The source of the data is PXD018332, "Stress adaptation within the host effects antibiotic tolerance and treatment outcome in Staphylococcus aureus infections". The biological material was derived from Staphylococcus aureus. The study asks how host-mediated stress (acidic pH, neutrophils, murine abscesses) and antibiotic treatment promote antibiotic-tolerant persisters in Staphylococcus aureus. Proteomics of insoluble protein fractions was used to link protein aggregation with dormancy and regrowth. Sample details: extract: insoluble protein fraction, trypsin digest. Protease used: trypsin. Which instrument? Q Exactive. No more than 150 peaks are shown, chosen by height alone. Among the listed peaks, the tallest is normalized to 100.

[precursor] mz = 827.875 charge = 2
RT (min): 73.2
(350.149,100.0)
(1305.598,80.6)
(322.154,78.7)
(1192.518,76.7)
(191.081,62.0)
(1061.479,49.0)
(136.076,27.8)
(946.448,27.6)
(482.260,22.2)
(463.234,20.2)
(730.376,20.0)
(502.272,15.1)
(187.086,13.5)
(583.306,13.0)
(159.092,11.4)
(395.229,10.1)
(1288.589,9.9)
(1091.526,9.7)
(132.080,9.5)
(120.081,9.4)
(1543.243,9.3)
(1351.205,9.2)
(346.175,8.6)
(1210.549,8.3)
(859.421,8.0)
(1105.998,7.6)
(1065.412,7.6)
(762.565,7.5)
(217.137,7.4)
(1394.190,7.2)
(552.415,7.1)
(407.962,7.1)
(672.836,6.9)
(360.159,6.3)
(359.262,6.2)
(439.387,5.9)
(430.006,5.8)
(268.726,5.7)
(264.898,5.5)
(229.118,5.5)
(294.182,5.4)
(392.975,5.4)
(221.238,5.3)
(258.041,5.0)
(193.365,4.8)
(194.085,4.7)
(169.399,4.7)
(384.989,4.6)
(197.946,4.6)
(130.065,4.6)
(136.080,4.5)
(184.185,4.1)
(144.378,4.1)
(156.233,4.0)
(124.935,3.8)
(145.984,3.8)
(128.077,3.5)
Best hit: YWLMDSEFTSTFK (prob. 99%)
Mods: none | Monoisotopic mass: 1653.7385 Da | Share of listed intensity explained: 64% | Protein: 3'-5' exonuclease DinG (dinG, Q99U34) | Precursor neutral mass: 1653.735 Da | Residues the ladder does not order: Y1-W2, F12-K13
Fragment assignments: 120.081 [imm. F] | 136.076 [imm. Y] | 159.092 [imm. W] | 294.182 [y2] | 322.154 [a2] | 350.149 [b2] | 360.159 [internal LMD] | 395.229 [y3] | 463.234 [b3] | 482.260 [y4] | 583.306 [y5] | 730.376 [y6] | 859.421 [y7] | 946.448 [y8] | 1061.479 [y9] | 1192.518 [y10] | 1305.598 [y11]